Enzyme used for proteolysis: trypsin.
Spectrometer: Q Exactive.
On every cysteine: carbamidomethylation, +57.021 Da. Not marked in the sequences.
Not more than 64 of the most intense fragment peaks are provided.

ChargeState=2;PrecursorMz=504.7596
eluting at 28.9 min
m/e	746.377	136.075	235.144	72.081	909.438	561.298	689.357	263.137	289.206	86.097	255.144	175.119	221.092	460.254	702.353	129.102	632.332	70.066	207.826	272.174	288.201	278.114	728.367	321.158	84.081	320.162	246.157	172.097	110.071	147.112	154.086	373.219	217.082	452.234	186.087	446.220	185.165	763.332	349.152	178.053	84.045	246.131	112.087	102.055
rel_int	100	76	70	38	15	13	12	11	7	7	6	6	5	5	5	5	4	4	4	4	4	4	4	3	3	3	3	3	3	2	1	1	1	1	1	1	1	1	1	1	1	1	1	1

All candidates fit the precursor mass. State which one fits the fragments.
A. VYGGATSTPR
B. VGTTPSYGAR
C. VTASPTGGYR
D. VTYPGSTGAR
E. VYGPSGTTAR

Pick A, VYGGATSTPR.

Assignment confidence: very high, 99%
Peak labels:
70.066: immonium P
72.081: immonium V
112.087: immonium R-NH3
136.075: immonium Y
175.119: y1
186.087: GGA internal
221.092: YG internal
235.144: a2
255.144: y2-NH3
263.137: b2
272.174: y2
278.114: YGG internal
320.162: b3
349.152: YGGA internal
373.219: y3
446.220: y9-H2O++
460.254: y4
561.298: y5
632.332: y6
689.357: y7
728.367: y8-H2O
746.377: y8
909.438: y9